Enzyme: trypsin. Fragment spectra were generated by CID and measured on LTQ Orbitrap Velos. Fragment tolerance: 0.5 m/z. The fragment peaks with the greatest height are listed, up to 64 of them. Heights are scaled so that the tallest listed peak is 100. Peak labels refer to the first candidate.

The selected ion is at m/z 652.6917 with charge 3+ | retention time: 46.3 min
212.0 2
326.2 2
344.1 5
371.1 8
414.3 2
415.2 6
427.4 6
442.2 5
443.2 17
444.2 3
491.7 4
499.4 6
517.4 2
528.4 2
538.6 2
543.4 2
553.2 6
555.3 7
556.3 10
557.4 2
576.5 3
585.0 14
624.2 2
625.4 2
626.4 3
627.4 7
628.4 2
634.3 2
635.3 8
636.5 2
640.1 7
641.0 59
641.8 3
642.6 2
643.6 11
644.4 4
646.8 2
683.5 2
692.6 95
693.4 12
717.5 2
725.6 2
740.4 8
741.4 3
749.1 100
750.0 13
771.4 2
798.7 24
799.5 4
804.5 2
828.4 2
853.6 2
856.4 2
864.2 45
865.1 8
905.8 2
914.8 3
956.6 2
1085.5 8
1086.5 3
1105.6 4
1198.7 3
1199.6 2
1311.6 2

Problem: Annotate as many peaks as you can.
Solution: 499.4 is y4 | 627.4 is y5 +Q | 740.4 is y6 +L | 853.6 is y7 +I | 491.7 is y8^2+ +E | 585.0 is y10^2+ +GE | 692.6 is y12^2+ +SQ | 749.1 is y13^2+ +I | 798.7 is y14^2+ +V | 864.2 is y15^2+ +M | 914.8 is y16^2+ +T | 344.1 is b3-17 | 442.2 is b4-18 | 443.2 is b4-17 | 555.3 is b5-18 | 771.4 is b7-17 | 1085.5 is b10-18 | 556.3 is y9^2+ or b5-17 | 444.2 is b4-17 M+1 | 628.4 is y5 M+1 | 741.4 is y6 M+1

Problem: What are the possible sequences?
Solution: QTMVISQGEEILQKPVR
Probability correct: 99%

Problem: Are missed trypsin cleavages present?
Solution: No missed sites.

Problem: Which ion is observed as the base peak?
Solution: The signal at m/z 749.1 is annotated y13^2+: the last 13 residues (ISQGEEILQKPVR), charge 2+.

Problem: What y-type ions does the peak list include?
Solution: y4, y5, y6, y7, y8, y10, y12, y13, y14, y15 and y16.